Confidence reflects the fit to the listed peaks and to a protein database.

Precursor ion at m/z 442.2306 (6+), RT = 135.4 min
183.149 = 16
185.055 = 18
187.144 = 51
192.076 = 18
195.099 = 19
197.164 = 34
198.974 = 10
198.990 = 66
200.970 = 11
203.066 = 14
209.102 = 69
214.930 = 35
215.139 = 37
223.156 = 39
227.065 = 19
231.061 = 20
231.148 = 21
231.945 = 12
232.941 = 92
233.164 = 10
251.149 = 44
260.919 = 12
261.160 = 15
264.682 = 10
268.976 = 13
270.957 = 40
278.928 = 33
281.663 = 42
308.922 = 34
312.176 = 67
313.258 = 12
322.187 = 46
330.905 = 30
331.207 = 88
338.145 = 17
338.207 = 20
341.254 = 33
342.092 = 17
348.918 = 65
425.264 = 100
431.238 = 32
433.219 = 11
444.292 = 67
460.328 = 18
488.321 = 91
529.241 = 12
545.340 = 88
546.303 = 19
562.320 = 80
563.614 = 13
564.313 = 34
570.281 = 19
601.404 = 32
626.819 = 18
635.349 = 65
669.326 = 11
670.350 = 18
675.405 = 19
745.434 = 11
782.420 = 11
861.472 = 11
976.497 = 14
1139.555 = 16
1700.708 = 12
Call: KVLFLEDDDLAHIYDGELHIHR
Match probability: 99%
Modified residues: none | Molecular formula: C120H182N32O36 | Precursor error: +0.2 ppm | Bond coverage: 12 of 21 | Protein match: Glutamine--fructose-6-phosphate aminotransferase [isomerizing] (GFA1, P14742) | Protein positions: 303-324
Peaks accounted for: 281.66 (y4(2+)) | 312.18 (y2) | 313.26 (a3) | 322.19 (internal LAH) | 338.21 (y5(2+)) | 341.25 (b3) | 425.26 (y3) | 431.24 (y7(2+)) | 460.33 (a4) | 488.32 (b4) | 529.24 (internal HIYD) | 562.32 (y4) | 563.61 (y14(3+)) | 570.28 (y9(2+)) | 601.40 (b5) | 626.82 (y10(2+)) | 675.41 (y5) | 861.47 (y7) | 976.50 (y8) | 1139.56 (y9)

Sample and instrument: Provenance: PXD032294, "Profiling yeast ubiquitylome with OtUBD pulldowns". Source organism: Saccharomyces cerevisiae. Sample details: material: whole cell lysate, affinity pulldown eluate; medium: YPD; time: mid-exponential phase. Protease for the digest: trypsin. Acquisition was done on Q Exactive.